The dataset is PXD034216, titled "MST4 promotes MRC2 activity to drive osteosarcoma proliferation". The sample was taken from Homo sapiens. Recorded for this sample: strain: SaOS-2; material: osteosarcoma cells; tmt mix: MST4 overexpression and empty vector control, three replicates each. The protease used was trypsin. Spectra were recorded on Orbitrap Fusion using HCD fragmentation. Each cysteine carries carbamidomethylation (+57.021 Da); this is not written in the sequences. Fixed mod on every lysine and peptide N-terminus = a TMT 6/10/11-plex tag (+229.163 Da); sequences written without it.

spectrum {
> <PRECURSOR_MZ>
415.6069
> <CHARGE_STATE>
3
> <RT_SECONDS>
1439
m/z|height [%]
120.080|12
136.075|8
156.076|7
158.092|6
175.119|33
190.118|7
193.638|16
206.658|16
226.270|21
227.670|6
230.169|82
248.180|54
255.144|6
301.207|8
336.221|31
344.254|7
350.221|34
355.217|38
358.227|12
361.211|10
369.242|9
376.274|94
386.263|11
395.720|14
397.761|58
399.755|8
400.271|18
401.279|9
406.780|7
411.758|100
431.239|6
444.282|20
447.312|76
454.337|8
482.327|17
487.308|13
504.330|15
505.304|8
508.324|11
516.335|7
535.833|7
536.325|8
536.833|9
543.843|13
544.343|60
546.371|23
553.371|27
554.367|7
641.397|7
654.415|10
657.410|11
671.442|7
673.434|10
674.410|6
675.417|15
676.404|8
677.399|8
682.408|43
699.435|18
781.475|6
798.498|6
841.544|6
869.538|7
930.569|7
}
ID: RIAEVAK
Assignment confidence: 0.98
Modifications: only the fixed ones | Formula: C50[13C]8H103N13[15N]2O14 | Calculated monoisotopic mass: 1243.8018 Da | Intensity explained: 40% | Backbone bonds with an ion: 5 of 6 | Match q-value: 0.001 | Residues whose order the peaks leave open: I2-A3
Marked peaks:
193.64 → b1(2+)
230.17 → tag ion
350.22 → b4(2+)
376.27 → y1
399.76 → b5(2+)
447.31 → y2
482.33 → b2-NH3
546.37 → y3
553.37 → b3-NH3
657.41 → y4-H2O
671.44 → a4
675.42 → y4
682.41 → b4-NH3
699.44 → b4
781.48 → b5-NH3
798.50 → b5
841.54 → y6-H2O
869.54 → b6